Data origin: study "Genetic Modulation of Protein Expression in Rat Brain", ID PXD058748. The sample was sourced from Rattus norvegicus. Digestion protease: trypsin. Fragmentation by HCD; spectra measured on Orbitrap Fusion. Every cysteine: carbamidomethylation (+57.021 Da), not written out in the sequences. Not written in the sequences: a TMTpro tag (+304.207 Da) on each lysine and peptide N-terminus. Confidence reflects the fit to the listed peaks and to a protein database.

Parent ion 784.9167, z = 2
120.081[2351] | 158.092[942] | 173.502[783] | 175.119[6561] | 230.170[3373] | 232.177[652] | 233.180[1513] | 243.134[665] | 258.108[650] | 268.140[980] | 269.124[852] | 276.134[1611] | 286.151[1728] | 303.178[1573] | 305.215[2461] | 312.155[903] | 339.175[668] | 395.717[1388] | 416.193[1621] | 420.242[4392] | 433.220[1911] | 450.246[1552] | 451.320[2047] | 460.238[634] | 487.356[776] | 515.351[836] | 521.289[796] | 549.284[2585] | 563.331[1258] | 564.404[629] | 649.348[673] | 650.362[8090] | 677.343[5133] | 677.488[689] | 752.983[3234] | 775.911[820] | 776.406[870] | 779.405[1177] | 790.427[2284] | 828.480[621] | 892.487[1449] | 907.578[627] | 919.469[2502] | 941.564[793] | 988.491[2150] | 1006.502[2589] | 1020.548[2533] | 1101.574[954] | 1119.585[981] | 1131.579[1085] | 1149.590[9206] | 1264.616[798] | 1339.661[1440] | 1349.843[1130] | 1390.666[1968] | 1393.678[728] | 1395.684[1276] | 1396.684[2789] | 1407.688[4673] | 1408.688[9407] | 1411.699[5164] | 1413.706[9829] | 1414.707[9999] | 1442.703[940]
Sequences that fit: {"DEQLESLFQR": 0.99}
Molecular formula: C62[13C]7H110N16[15N]2O23
Theoretical neutral mass: 1567.8167 Da
Matched intensity: 50%
Neutral mass: 1567.819 Da
Interpreted peaks: y1 (175.119); y2 (303.178); y3 (450.246); y4 (563.331); y5 (650.362); y6 (779.405); y7 (892.487); y8 (1020.548); y9 (1149.590); b1 (420.242); b2 (549.284); b3 (677.343); b4 (790.427); b5 (919.469); b6 (1006.502); b7 (1119.585); y1-NH3 (158.092); y2-NH3 (286.151); y3-NH3 (433.220); y9-H2O (1131.579); b6-H2O (988.491); b7-H2O (1101.574); a2 (521.289); a3 (649.348); precursor-H2O^2 (775.911); precursor-NH3^2 (776.406); int(LE) (243.134); int(EQ) (258.108); int(FQ) (276.134); imm. F (120.081); intact tag (305.215)